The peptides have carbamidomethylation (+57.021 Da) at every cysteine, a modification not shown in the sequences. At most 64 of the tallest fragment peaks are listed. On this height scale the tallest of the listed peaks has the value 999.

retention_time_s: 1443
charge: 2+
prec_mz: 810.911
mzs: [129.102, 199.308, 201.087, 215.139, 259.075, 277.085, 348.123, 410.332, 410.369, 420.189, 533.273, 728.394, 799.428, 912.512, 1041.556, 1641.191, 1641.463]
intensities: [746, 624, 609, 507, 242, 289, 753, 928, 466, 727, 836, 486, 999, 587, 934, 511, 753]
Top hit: KTQEQLALEM[+15.9949]AELT
Match confidence: 90%
Mods: oxidation on M10 | Chemical formula: C68H117N17O26S | Share of listed intensity explained: 39% | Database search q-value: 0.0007 | From protein: Moesin (MSN, P26038) | Neutral mass: 1619.807 Da | Peptide ends: one end was not made by the enzyme | Order not fixed by the main ion series: K1-L6, M10-T14
Ion assignments: 215.139 = y2-H2O+, 348.123 = int(EM[+15.9949]A), 728.394 = b6+, 799.428 = b7+, 912.512 = b8+, 1041.556 = b9+

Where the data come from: Sample source (organism): Homo sapiens. Conditions of this sample: material: neutrophil extracellular trap proteins (nuclease-released); treatment: A23187 (calcium ionophore); dose: 3.8 µM; time: 4 h stimulation; medium: RPMI 1640 with 2% human AB serum. The proteins were cleaved with trypsin. Data were collected on Q Exactive.